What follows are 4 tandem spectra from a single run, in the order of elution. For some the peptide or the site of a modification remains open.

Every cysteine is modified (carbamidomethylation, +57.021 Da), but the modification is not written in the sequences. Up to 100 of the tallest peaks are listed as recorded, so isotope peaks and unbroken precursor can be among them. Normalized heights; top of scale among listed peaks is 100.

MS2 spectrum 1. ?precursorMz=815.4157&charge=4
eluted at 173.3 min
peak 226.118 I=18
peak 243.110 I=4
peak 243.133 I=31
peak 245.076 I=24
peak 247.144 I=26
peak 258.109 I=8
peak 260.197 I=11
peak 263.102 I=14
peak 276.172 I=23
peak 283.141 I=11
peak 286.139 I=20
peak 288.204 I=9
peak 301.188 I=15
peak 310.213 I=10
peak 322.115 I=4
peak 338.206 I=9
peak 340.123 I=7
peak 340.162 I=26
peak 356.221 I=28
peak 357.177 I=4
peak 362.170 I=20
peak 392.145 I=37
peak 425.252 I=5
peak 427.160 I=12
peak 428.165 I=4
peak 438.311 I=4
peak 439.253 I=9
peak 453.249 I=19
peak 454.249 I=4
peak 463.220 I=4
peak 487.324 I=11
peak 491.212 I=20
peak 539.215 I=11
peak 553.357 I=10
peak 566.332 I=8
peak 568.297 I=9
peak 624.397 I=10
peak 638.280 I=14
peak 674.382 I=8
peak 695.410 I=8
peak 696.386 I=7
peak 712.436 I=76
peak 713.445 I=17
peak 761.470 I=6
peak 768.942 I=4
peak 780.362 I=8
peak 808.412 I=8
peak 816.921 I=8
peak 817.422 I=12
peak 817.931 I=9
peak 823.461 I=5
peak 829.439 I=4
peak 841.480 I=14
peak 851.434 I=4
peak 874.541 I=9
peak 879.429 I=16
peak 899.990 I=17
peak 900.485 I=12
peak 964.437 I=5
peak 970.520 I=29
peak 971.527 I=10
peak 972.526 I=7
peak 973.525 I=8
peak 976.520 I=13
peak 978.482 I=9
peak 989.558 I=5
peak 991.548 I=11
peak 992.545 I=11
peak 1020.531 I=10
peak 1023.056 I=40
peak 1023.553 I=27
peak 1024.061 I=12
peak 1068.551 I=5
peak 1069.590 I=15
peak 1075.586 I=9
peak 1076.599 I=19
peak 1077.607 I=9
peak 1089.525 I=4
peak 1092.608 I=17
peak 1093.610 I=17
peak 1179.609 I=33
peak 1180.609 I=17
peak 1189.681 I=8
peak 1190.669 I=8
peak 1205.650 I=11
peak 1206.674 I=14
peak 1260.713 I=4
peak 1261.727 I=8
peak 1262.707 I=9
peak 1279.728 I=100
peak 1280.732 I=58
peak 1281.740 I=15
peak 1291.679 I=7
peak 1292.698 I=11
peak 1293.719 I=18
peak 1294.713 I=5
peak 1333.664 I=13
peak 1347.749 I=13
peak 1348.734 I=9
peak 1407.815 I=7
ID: AAADPHECYAKVFDEFKPLVEEPQNLIK
How sure: 90%
Source protein: Albumin (ALB, P02768)
Precursor neutral mass: 3257.634 Da
Order not fixed by the main ion series: A1-K11, D14-F16, P18-L19, P23-Q24, N25-L26, I27-K28
Interpreted peaks:
int(AAD): 258.11
y2: 260.20
int(PLV): 310.21
int(PQN): 340.16
int(VFD): 362.17
int(FDE): 392.15
int(KPLV): 438.31
int(PLVE): 439.25
int(PQNL): 453.25
int(PQNL) isotope: 454.25
y4: 487.32
int(VFDE): 491.21
int(FDEF): 539.22
int(PQNLI): 566.33
int(PLVEE): 568.30
y6-17: 695.41
y6: 712.44
y6 isotope: 713.45
y13-18(2+): 768.94
y7-18: 823.46
y7: 841.48
y15(2+): 899.99
y15(2+) isotope: 900.49
y8: 970.52
y8 isotope: 971.53
y8 2nd isotope: 972.53
y16(2+): 973.53
y17(2+): 1023.06
y17(2+) isotope: 1023.55
y17(2+) 2nd isotope: 1024.06
y9: 1069.59
y11-18: 1261.73
y11-17: 1262.71
y11: 1279.73
y11 isotope: 1280.73
y11 2nd isotope: 1281.74
y12: 1407.82

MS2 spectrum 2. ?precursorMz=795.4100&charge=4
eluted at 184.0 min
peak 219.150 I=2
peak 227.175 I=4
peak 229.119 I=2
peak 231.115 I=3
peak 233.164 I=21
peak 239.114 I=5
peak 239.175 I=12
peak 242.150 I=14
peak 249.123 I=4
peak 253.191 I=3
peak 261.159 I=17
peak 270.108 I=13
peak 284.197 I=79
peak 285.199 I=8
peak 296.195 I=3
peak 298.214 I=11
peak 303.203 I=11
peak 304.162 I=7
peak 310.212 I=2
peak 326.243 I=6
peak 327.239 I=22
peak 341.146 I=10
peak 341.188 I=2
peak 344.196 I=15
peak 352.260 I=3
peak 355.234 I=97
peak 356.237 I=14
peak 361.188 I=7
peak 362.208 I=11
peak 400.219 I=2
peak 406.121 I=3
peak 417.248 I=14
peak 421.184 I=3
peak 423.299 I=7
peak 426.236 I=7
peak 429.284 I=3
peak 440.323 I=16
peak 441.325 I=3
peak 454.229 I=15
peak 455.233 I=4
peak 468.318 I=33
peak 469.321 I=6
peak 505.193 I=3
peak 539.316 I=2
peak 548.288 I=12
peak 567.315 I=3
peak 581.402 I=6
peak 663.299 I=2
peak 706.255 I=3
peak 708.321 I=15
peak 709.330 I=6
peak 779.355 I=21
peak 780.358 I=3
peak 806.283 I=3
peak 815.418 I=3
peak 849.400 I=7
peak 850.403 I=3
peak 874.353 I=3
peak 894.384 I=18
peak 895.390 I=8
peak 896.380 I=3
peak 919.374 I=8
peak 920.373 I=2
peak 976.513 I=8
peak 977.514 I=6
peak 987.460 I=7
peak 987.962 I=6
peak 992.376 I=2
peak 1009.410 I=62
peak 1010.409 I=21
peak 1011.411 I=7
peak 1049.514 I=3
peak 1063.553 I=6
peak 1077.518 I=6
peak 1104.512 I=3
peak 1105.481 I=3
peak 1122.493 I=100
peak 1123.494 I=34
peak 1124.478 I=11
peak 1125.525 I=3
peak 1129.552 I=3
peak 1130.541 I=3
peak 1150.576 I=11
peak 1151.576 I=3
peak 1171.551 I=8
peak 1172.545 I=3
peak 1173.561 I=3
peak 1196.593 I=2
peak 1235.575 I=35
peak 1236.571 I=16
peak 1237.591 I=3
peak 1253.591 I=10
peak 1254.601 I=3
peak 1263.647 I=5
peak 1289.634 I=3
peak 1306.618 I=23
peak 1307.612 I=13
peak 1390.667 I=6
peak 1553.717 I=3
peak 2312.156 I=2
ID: [Carbamyl]-NQ[Deamidated]IIVDLVEQQHKGIIAILDDACMNVGK
How sure: 25%
Runners-up: [Carbamyl]-NQIIVDLVEQ[Deamidated]QHKGIIAILDDACMNVGK 20%; [Carbamyl]-NQIIVDLVEQQ[Deamidated]HKGIIAILDDACMNVGK 20%; [Carbamyl]-N[Deamidated]QIIVDLVEQQHKGIIAILDDACMNVGK 20%
The fragments leave the site open.
Source protein: Unconventional myosin-Id (MYO1D, O94832)
Precursor neutral mass: 3177.611 Da
Interpreted peaks, taking the likeliest candidate:
int(GII): 284.20
int(GII) isotope: 285.20
int(IIA): 298.21
y3: 303.20
int(IIV): 326.24
int(GIIA): 355.23
int(GIIA) isotope: 356.24
y4-17: 400.22
int(CMN): 406.12
y4: 417.25
int(CMNV): 505.19
y5: 548.29
y6: 708.32
y6 isotope: 709.33
y7: 779.36
y7 isotope: 780.36
b14-17(2+): 815.42
y8: 894.38
y8 isotope: 895.39
y9-17: 992.38
y9: 1009.41
y9 isotope: 1010.41
y9 2nd isotope: 1011.41
y10: 1122.49
y10 isotope: 1123.49
y11: 1235.58
y11 isotope: 1236.57
y12: 1306.62
y12 isotope: 1307.61

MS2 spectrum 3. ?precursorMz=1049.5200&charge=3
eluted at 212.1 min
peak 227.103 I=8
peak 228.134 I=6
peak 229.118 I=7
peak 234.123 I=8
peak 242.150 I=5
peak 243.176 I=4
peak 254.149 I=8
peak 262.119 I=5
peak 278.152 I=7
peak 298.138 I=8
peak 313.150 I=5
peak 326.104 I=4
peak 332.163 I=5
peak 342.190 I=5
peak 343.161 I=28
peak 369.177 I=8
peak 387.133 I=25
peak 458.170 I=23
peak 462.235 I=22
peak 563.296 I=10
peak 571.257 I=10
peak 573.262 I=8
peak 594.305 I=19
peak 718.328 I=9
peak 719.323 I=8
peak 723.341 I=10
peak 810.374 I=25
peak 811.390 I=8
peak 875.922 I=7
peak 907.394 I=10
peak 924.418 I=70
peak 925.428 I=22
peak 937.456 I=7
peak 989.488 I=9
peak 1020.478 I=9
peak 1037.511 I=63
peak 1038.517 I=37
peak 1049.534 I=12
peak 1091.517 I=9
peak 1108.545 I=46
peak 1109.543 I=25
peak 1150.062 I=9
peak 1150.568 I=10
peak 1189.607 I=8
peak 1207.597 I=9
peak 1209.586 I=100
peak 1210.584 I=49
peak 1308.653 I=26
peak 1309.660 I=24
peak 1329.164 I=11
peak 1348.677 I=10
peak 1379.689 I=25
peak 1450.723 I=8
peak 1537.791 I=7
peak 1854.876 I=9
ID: LDNFPTNLHPMSQLSAAVTALNSESNFAR with an M+1 precursor
How sure: 85%
Source protein: Citrate synthase, mitochondrial (CS, O75390)
Precursor neutral mass: 3145.538 Da (M+1 peak)
Order not fixed by the main ion series: L1-D2, F4-S15, A20-L21, S25-R29
Interpreted peaks:
int(NL): 228.13
b2: 229.12
int(NF-28): 234.12
int(QL): 242.15
int(NF): 262.12
int(PTN): 313.15
b3: 343.16
int(PTNLH): 563.30
y5: 594.31
y6: 723.34
y7: 810.37
y8-17: 907.39
y8: 924.42
y8 isotope: 925.43
y9-17: 1020.48
y10-17: 1091.52
y10: 1108.55
y10 isotope: 1109.54
y11: 1209.59
y11 isotope: 1210.58
y12: 1308.65
y12 isotope: 1309.66
y13: 1379.69
y14: 1450.72

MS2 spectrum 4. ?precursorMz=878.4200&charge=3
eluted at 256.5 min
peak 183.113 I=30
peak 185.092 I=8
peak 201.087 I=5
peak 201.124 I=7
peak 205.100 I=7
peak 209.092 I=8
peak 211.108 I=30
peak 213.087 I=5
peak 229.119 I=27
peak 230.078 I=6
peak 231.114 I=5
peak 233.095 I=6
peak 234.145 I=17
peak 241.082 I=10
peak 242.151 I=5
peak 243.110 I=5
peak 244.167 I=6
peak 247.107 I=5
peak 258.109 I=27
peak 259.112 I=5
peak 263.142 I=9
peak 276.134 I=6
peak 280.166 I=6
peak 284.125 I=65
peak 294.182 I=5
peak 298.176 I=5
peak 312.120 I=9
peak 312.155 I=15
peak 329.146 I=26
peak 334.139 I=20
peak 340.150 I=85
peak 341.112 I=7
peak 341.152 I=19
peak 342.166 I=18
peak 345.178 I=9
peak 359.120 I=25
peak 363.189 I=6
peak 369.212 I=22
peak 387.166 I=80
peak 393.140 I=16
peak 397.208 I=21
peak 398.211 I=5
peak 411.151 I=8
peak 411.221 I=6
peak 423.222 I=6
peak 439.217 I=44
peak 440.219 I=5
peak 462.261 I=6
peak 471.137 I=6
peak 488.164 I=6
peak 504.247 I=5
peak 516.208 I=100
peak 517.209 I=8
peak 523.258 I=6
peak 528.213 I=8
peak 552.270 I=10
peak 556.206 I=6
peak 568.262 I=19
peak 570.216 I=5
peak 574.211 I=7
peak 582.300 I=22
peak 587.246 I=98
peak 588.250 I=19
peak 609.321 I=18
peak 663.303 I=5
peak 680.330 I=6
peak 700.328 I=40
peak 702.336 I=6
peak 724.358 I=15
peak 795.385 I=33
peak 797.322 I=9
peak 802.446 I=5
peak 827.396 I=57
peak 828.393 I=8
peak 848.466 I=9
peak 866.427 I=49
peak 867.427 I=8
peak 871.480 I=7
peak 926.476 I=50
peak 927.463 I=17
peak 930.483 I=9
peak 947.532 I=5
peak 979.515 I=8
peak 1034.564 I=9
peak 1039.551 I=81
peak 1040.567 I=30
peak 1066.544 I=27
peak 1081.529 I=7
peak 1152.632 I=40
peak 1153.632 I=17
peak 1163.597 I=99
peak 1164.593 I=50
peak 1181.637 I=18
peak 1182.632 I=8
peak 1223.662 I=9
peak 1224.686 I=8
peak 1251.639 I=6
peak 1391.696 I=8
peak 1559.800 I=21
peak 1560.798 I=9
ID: [Carbamyl]-IAEVENDEMPADLPSLAADFVESK
How sure: 99%
Source protein: Albumin (ALB, P02768)
Precursor neutral mass: 2632.238 Da
Order not fixed by the main ion series: I1-M9, P10-A11, D12-L13, S23-K24
Interpreted peaks:
y2: 234.15
y3-18: 345.18
y3: 363.19
y4: 462.26
y11(2+): 582.30
y5: 609.32
y6: 724.36
y7: 795.39
b7-17: 797.32
y8: 866.43
y8 isotope: 867.43
y9: 979.52
y10: 1066.54
y11: 1163.60
y11 isotope: 1164.59
y13: 1391.70
y15: 1559.80
y15 isotope: 1560.80

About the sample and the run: The biological source of the sample is Homo sapiens. The sample: material: colon mucosa biopsy (sigmoid); clinical group: healthy control; method: nanoLC C18, Q Exactive Plus, positive DDA, label-free. The method of fragmentation was HCD.